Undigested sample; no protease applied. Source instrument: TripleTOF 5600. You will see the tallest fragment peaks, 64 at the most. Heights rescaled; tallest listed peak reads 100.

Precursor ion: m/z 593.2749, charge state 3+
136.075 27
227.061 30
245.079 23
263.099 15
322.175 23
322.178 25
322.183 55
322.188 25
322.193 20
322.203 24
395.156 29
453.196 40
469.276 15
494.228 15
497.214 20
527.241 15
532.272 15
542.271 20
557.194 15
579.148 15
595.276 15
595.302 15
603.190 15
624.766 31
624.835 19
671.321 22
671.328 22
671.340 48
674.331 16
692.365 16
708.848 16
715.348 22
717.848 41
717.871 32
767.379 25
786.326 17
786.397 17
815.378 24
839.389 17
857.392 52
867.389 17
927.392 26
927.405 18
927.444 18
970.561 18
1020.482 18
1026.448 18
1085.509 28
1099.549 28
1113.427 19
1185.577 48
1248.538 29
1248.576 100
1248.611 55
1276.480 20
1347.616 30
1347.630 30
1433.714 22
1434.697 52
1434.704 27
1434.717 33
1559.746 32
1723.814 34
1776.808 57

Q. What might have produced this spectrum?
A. EDVSVYDIADHPDFR
ID confidence: 0.99

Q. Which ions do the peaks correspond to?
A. 322.188 y2; 671.328 y5; 786.326 y6; 857.392 y7; 1085.509 y9; 1248.576 y10; 624.766 y10(2+); 1347.630 y11; 674.331 y11(2+); 1434.697 y12; 717.848 y12(2+); 767.379 y13(2+); 245.079 b2; 671.321 b12(2+); 839.389 y7-H2O; 708.848 y12-H2O(2+); 227.061 b2-H2O; 497.214 internal-HPDF; 136.075 imm Y

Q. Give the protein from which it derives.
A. (E3-independent) E2 ubiquitin-conjugating enzyme (UBE2O, Q9C0C9), residues 638 to 652.